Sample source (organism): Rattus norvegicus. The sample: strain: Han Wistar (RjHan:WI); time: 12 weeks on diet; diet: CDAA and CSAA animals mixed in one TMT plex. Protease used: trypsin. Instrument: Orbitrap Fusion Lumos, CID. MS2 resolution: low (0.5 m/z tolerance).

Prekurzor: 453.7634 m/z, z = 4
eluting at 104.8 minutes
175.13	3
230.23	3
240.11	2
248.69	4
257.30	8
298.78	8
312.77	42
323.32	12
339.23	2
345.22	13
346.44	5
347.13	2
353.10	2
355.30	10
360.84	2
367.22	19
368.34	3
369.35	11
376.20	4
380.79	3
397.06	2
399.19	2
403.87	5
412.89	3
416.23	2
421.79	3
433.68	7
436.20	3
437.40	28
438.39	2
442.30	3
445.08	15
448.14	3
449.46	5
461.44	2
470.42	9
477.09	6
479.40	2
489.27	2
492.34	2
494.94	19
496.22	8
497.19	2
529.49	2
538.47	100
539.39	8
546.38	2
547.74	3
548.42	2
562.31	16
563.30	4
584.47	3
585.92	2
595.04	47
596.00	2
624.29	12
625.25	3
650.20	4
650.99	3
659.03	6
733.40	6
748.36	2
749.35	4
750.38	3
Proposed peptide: [TMT6plex]-HEQISDLDRLK[TMT6plex], 0.99
Chemical formula: C73[13C]8H136N20[15N]2O24
Calculated monoisotopic mass: 1811.0307 Da
Precursor mass error: -3.4 ppm
Share of listed intensity explained: 63%
Bonds covered: 8 of 10
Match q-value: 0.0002
Protein: Tripeptidyl-peptidase 2 (Tpp2, Q64560)
Peak labels:
312.77,b3²⁺
323.32,y3²⁺
339.23,a1
367.22,b1
368.34,b1 isotope
369.35,b4²⁺
376.20,y1
412.89,b5²⁺
437.40,y5²⁺
470.42,b6²⁺
494.94,y6²⁺
496.22,b2
497.19,b2 isotope
538.47,y7²⁺
595.04,y8²⁺
624.29,b3
625.25,b3 isotope
659.03,y9²⁺